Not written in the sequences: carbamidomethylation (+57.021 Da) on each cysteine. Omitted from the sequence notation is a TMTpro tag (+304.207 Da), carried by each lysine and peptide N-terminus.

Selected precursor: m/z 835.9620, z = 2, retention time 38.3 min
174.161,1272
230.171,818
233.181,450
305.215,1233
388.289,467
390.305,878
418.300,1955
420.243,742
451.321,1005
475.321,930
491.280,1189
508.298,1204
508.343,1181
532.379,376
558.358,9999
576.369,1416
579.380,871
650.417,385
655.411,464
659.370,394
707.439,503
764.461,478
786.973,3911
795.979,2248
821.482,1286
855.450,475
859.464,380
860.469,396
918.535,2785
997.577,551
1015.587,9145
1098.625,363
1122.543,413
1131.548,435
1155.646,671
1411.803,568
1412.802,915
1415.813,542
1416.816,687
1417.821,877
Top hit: LGT[Phospho]PPGGGAAGK (near certain)
PTMs: phosphorylation on T3
Elemental formula: C58[13C]14H122N15[15N]4O23P
Theoretical neutral mass: 1669.9050 Da
Intensity explained: 72%
Protein: Potassium/sodium hyperpolarization-activated cyclic nucleotide-gated channel 1 (Hcn1, O88704)
Order not fixed by the main ion series: none
Labelled peaks: b(3)-H3PO4 at 558.358, y(9) at 1015.587, prec-H3PO4++ at 786.973, y(8) at 918.535, b(1) at 418.300, y(7) at 821.482, intact tag at 305.215, y(9)++ at 508.298, y(2) at 508.343, y(1) at 451.321, b(2) at 475.321, a(1) at 390.305, y(3) at 579.380, y(11)-H3PO4 at 1155.646, y(5) at 707.439, y(6) at 764.461, b(4)-H3PO4 at 655.411, y(4) at 650.417, y(10)-H3PO4 at 1098.625

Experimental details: Sample organism: Mus musculus. Digestion enzyme: trypsin. Fragment ions were generated by HCD.